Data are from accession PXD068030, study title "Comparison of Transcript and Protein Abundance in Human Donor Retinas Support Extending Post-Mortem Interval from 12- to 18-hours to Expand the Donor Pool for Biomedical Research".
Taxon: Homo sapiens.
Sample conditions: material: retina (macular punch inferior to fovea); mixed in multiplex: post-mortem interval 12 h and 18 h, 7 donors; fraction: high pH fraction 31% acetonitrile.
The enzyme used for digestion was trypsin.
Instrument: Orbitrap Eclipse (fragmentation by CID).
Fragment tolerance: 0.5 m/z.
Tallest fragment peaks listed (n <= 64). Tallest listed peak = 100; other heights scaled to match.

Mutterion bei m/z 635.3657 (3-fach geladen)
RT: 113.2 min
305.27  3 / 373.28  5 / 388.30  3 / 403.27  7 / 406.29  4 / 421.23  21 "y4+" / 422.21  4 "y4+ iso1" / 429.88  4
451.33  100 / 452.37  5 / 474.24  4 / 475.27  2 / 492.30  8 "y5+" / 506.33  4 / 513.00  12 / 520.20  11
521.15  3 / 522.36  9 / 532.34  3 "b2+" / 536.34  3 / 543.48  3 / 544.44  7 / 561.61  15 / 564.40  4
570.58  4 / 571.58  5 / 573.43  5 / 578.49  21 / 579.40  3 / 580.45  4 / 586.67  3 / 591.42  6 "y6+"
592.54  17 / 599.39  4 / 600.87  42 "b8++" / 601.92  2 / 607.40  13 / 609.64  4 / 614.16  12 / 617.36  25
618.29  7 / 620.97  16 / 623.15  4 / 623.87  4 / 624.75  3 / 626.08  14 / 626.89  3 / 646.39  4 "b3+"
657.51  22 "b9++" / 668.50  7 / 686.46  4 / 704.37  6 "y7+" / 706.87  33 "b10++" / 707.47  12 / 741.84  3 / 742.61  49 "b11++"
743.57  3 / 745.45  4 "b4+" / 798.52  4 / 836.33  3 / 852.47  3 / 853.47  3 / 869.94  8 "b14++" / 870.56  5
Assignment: (tmtpro)-INNVIDNLIVAPGTF (probable)
PTMs: a TMTpro tag on the N-terminus | Error: +0.7 ppm | Intensity explained: 33% | Bonds covered: 8 of 14 | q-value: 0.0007 | Source protein: Interleukin enhancer-binding factor 2 (ILF2, Q12905) | Position in protein: 81-95 | Precursor neutral mass: 1903.075 Da | Order taken from the database: I1-N2, I5-L8, P12-T14